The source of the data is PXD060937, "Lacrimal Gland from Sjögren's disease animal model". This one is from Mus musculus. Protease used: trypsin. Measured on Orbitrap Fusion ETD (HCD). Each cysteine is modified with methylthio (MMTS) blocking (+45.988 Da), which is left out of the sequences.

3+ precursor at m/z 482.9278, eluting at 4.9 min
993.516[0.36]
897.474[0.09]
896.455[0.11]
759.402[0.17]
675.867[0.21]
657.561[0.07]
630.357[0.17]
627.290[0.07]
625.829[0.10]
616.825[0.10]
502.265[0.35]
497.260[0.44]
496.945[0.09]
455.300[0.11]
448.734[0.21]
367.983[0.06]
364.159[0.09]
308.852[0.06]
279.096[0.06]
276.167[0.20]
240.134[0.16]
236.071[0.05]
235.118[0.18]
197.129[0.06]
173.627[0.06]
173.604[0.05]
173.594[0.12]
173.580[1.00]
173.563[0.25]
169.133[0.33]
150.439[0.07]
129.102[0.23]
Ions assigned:
  497.260 y8^2
  993.516 y8
  502.265 y4
  169.133 a2
  448.734 y7^2
  276.167 y2
  235.118 internal-PH
  630.357 y5
  759.402 y6
  896.455 y7
  625.829 y10^2
  616.825 y10-18^2
  364.159 internal-PHE
  197.129 b2
First choice: PVEKPHEKPETR
P(correct): 99%
Modified residues: none; Chemical formula: C63H103N19O20; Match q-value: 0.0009; From protein: La-related protein 4 (Larp4, Q8BWW4); Residues: 655-666; Observed mass: 1445.762 Da; Residues whose order the peaks leave open: P1-V2, E3-K4, P9-E10, T11-R12